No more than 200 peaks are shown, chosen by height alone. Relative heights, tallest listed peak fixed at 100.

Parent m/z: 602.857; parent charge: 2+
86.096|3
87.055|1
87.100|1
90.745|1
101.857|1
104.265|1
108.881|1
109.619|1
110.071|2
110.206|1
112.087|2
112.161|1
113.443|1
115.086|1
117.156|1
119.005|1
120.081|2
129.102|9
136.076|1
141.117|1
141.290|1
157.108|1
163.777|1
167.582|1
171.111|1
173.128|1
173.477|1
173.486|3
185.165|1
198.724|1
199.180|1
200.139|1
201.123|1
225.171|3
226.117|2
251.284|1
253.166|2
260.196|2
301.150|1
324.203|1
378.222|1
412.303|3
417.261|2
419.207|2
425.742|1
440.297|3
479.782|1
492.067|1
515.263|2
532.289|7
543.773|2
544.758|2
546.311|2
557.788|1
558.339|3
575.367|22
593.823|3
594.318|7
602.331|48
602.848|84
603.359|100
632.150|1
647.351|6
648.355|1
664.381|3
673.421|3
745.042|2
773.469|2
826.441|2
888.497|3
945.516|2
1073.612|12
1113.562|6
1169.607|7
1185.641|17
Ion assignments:
y2: 260.196
y6: 673.421
b3: 417.261
b4: 532.289
b6: 773.469
b7: 888.497
b8: 945.516
b9: 1073.612
b2-NH3: 253.166
b4-NH3: 515.263
internal KDG: 301.150
immonium L/I: 86.096
immonium R-NH3: 112.087
immonium F: 120.081
immonium L/I isotope: 87.100
ID: RIFDIKDGKL (prob. 99%)
Modified residues: none
Calculated monoisotopic mass: 1203.6976 Da
Bond coverage: 6 of 9
Protein match: Actin nucleation-promoting factor WASL (WASL, O00401)
Protein positions: 79-88

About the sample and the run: The analysed material came from Homo sapiens. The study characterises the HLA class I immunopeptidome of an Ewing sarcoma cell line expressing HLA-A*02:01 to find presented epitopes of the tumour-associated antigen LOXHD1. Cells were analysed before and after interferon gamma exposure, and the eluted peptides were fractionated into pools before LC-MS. Recorded for this sample: run type: fraction series; strain: SK-N-MC expressing HLA-A*02:01; material: cells; health: Ewing sarcoma; treatment: untreated; extract: HLA class I peptides (bb7.2 immunoprecipitation); fraction: 1. Digestion protocol: none (no protease). Mass spectrometer: Orbitrap Fusion.